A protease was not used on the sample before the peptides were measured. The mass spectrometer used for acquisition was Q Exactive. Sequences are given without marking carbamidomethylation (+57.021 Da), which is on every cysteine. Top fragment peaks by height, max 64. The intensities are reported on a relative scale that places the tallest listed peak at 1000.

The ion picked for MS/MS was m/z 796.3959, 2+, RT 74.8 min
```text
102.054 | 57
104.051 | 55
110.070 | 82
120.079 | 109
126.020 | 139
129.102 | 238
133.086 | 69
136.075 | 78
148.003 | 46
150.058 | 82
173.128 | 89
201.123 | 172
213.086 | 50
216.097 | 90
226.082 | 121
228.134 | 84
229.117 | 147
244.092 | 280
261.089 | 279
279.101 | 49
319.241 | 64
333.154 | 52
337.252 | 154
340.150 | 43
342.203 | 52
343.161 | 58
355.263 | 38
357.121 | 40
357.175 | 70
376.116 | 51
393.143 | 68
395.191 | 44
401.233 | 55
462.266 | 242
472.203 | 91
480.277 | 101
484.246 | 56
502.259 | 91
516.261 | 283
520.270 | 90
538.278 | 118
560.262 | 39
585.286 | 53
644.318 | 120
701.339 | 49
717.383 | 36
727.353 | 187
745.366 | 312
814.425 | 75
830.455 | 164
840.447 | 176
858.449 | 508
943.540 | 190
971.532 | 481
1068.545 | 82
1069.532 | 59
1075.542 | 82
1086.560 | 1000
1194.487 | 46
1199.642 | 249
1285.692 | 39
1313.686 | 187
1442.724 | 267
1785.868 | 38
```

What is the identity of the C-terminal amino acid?
M (methionine).

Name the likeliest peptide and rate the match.
RMLDQTLLDLNEM (almost certain, 99%)

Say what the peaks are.
imm(E) (102.05) | imm(M) (104.05) | y1 (150.06) | internal LD-CO (201.12) | internal DQ-CO (216.10) | internal LN (228.13) | internal LD (229.12) | internal DQ (244.09) | y2-H2O (261.09) | y2 (279.10) | internal LLD (342.20) | internal DLN (343.16) | internal LDQ (357.18) | y3-NH3 (376.12) | y3 (393.14) | b3 (401.23) | internal DLNE (472.20) | b4 (516.26) | b5 (644.32) | b6-H2O (727.35) | b6 (745.37) | a7 (830.46) | b7 (858.45) | a8 (943.54) | b8 (971.53) | b9-H2O (1068.55) | b9-NH3 (1069.53) | b9 (1086.56) | b10 (1199.64) | a11 (1285.69) | b11 (1313.69) | b12 (1442.72)

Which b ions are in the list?
b3, b4, b5, b6, b7, b8, b9, b10, b11 and b12.

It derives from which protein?
Tropomyosin 3, related sequence 7 (Tpm3-rs7, D3Z2H9), residues 236 to 248.